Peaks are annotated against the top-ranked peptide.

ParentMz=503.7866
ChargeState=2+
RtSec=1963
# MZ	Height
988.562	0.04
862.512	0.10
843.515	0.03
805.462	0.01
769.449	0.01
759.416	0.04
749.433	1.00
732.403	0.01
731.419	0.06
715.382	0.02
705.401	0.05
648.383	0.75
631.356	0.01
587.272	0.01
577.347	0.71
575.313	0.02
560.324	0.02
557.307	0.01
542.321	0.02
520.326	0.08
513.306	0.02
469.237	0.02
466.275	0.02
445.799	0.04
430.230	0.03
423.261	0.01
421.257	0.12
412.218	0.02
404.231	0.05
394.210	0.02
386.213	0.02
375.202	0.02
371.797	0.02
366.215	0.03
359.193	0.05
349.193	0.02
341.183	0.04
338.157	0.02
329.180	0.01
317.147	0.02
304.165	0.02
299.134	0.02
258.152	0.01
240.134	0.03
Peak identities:
- 240.134: b3-18
- 304.165: int. GVF
- 329.180: int. TAGV
- 341.183: b4-18
- 359.193: b4
- 366.215: y7-18^2
- 375.202: int. AGVF
- 404.231: y3-17
- 412.218: b5-18
- 421.257: y3
- 430.230: b5
- 466.275: y9-18^2
- 469.237: b6-18
- 520.326: y4
- 560.324: y5-17
- 577.347: y5
- 631.356: y6-17
- 648.383: y6
- 715.382: b8-18
- 731.419: y7-18
- 732.403: y7-17
- 749.433: y7
- 862.512: y8
Possible identities:
* GSITAGVFVR, probability 99%
Mods: none
Theoretical neutral mass: 1005.5607 Da
Error: -2.1 ppm
Intensity explained: 87%
Protein: Outer membrane receptor for ferrienterochelin and colicins (SAMN05444388_103236, A0A1M5KW87)
Measured neutral mass: 1005.559 Da
Order not shown by the fragments: G1-S2, F8-R10

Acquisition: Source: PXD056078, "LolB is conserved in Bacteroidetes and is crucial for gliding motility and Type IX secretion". Sample from Flavobacterium johnsoniae. For digestion, trypsin was used. Run on timsTOF Pro.